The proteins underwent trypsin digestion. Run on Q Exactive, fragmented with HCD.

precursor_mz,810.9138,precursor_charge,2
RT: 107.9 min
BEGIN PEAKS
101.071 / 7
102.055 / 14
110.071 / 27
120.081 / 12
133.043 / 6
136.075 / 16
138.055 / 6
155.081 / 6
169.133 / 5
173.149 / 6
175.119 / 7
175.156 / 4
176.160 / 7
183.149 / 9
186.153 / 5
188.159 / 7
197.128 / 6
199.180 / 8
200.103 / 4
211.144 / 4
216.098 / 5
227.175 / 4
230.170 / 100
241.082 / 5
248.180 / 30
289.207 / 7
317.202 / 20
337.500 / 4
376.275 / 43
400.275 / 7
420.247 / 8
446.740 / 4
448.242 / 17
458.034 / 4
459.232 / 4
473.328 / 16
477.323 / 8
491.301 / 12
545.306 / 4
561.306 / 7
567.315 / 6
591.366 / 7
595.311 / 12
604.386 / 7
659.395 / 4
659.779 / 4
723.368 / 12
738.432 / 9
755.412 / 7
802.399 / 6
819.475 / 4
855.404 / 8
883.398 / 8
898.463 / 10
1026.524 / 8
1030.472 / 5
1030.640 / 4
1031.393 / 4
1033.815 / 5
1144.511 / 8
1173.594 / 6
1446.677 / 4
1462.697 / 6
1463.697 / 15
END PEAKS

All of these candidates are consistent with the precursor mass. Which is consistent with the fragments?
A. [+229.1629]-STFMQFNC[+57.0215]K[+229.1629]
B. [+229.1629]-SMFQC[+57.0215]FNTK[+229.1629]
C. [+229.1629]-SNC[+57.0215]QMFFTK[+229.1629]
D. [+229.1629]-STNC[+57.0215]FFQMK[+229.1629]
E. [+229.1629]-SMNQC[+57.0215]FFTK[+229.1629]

Selected: B, [+229.1629]-SMFQC[+57.0215]FNTK[+229.1629]. b and y ions matched in the spectrum: 2 for A, 14 for B, 4 for C, 2 for D and 6 for E.

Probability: 99%
Fragment matches:
230.170: tag ion
376.275: y1+
317.202: b1+
448.242: b2+
120.081: immonium F
595.311: b3+
723.368: b4+
898.463: y5+
738.432: y4+
477.323: y2+
855.404: a5+
883.398: b5+
1026.524: y6+
420.247: a2+
1144.511: b7+
101.071: immonium Q
591.366: y3+
289.207: a1+
802.399: prec-NH3++
567.315: a3+
133.043: immonium C(cam)
1173.594: y7+
1030.472: b6+